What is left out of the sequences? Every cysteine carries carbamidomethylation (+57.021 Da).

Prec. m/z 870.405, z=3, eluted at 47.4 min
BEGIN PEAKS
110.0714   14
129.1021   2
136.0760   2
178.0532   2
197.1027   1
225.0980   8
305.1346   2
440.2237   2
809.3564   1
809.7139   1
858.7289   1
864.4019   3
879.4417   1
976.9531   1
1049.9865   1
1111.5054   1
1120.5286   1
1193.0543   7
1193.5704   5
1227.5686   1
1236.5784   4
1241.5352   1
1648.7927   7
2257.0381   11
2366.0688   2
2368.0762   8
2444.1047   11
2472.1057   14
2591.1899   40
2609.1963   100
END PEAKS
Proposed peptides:
  HSQGTFTSDYSKYLDSRRAQDF - highly likely, 90%
Mods: none
Molecular formula: C113H165N33O39
Theoretical neutral mass: 2608.1942 Da
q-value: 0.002
Measured neutral mass: 2608.193 Da
Fragment annotation: precursor at 2609.1963, y21 at 2472.1057, immonium H at 110.0714, y19 at 2257.0381, b21 at 2444.1047, b2 at 225.0980, y20-NH3 at 2368.0762, y13 at 1648.7927, y20²⁺ at 1193.0543, y21²⁺ at 1236.5784, precursor-H2O³⁺ at 864.4019, immonium Y at 136.0760, y7²⁺ at 440.2237, y21-H2O²⁺ at 1227.5686, a2 at 197.1027, y7 at 879.4417, y17²⁺ at 1049.9865, y19-NH3²⁺ at 1120.5286

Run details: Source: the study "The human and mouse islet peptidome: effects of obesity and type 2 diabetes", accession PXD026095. Species in the dataset: Homo sapiens and Mus musculus. Keep in mind that nobody digested this sample with a protease before measuring it. Analysis was carried out on Q Exactive.